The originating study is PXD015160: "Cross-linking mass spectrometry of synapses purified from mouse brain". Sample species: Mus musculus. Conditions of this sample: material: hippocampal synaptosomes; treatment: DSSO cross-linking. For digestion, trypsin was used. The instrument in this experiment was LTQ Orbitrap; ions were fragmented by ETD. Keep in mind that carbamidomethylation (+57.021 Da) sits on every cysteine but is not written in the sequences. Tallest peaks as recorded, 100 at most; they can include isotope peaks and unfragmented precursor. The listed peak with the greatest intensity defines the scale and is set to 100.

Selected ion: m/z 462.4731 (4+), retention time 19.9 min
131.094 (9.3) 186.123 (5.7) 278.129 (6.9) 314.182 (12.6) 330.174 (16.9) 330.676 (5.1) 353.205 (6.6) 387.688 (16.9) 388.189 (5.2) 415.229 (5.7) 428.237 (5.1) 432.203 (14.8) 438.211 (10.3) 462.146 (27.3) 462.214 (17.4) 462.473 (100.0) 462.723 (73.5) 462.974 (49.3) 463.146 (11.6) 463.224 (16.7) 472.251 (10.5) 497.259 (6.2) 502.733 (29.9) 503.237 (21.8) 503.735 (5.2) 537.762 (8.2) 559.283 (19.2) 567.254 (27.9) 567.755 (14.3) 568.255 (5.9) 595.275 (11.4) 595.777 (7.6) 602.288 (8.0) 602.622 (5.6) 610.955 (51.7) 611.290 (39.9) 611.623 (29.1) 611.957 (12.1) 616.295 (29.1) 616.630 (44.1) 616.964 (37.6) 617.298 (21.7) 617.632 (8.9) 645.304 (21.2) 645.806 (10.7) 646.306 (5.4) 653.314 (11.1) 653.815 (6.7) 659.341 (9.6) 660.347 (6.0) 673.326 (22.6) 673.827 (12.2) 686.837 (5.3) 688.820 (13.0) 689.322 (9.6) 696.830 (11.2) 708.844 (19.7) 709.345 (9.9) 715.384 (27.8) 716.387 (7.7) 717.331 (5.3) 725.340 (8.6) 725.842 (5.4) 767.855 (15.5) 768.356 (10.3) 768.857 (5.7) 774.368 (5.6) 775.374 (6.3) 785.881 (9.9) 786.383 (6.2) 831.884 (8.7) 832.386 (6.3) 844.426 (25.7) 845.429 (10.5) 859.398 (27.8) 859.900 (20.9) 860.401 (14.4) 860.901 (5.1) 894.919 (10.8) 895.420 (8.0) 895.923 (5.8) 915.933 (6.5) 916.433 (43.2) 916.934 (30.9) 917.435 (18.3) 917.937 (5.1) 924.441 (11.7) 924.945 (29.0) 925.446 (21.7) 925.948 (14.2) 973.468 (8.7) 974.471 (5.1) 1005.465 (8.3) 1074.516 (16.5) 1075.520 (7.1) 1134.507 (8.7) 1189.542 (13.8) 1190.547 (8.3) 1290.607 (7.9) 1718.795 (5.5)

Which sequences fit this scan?
1) APQTGSREETDRAGPM(ox)K, probability 0.99

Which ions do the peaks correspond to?
131.09 = z_1, 186.12 = c_2, 278.13 = z_2, 314.18 = c_3, 330.17 = z_6^2, 330.68 = z_6^2 isotope, 387.69 = z_7^2, 388.19 = z_7^2 isotope, 415.23 = c_4, 432.20 = z_4, 438.21 = z_8^2, 462.47 = precursor^4, 462.72 = precursor^4 isotope, 462.97 = precursor^4 2nd isotope, 463.22 = precursor^4 3rd isotope, 472.25 = c_5, 502.73 = z_9^2, 503.24 = z_9^2 isotope, 503.74 = z_9^2 2nd isotope, 537.76 = c_10^2, 559.28 = c_6, 567.25 = z_10^2, 567.76 = z_10^2 isotope, 568.26 = z_10^2 2nd isotope, 595.28 = c_11^2, 595.78 = c_11^2 isotope, 616.30 = precursor^3, 616.63 = precursor^3 isotope, 616.96 = precursor^3 2nd isotope, 617.30 = precursor^3 3rd isotope, 645.30 = z_11^2, 645.81 = z_11^2 isotope, 646.31 = z_11^2 2nd isotope, 659.34 = z_6, 660.35 = z_6+1, 673.33 = c_12^2, 673.83 = c_12^2 isotope, 688.82 = z_12^2, 689.32 = z_12^2 isotope, 708.84 = c_13^2, 709.35 = c_13^2 isotope, 715.38 = c_7, 716.39 = c_7 isotope, 717.33 = z_13^2, 767.86 = z_14^2, 768.36 = z_14^2 isotope, 768.86 = z_14^2 2nd isotope, 774.37 = z_7, 775.37 = z_7+1, 785.88 = c_15^2, 786.38 = c_15^2 isotope, 831.88 = z_15^2, 832.39 = z_15^2 isotope, 844.43 = c_8, 845.43 = c_8 isotope, 859.40 = c_16^2, 859.90 = c_16^2 isotope, 860.40 = c_16^2 2nd isotope, 860.90 = c_16^2 3rd isotope, 973.47 = c_9, 974.47 = c_9 isotope, 1005.47 = z_9+1, 1074.52 = c_10, 1075.52 = c_10 isotope, 1134.51 = z_10+1, 1189.54 = c_11, 1190.55 = c_11 isotope, 1290.61 = z_11+1

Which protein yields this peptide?
Wolframin (Wfs1, P56695), residues 66 to 82.

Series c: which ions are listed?
c2, c3, c4, c5, c6, c7, c8, c9, c10, c11, c12, c13, c15 and c16.

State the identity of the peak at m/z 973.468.
That peak, m/z 973.468, is c_9: the first 9 residues (APQTGSREE), charge 1+.